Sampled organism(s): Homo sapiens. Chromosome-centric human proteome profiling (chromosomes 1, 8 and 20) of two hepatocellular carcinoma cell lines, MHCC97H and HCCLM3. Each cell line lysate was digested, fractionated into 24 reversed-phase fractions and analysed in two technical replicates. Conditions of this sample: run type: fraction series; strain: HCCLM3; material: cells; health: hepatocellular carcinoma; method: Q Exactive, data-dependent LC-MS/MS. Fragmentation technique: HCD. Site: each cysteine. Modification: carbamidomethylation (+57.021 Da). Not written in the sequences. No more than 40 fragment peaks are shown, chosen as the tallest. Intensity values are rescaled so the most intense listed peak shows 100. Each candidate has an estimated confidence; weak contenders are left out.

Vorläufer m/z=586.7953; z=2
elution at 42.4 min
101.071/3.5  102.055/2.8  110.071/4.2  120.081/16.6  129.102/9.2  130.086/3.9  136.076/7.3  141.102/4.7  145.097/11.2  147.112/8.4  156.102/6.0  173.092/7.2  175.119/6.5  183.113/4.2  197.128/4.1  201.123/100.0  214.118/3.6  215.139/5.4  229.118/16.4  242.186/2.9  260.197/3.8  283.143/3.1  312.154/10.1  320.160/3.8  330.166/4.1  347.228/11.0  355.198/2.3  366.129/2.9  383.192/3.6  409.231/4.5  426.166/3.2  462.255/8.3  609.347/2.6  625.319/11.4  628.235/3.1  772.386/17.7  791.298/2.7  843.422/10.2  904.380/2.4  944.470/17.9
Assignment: DITAFYDSLK
Match confidence: secure
Modified residues: none
Molecular formula: C54H81N11O18
Theoretical neutral mass: 1171.5761 Da
Precursor mass error: -0.0 ppm
Protein: Serine/threonine-protein kinase ATR (ATR, Q13535)
Protein's organism: Homo sapiens
Observed mass: 1171.576 Da
Order taken from the database: D1-I2
Ion assignments:
ion	m/z
Imm-F	120.081
y(1)-H2O	129.102
y(1)-NH3	130.086
Imm-Y	136.076
int(TA-CO)	145.097
y(1)	147.112
int(TA)	173.092
int(IT-H2O)	197.128
a(2)	201.123
int(IT)	215.139
b(2)	229.118
y(2)-H2O	242.186
y(2)	260.197
b(3)-H2O	312.154
int(TAF)	320.160
b(3)	330.166
y(3)	347.228
int(YDS)	366.129
b(4)-H2O	383.192
int(FYD)	426.166
y(4)	462.255
y(5)	625.319
y(6)	772.386
y(7)	843.422
y(8)	944.470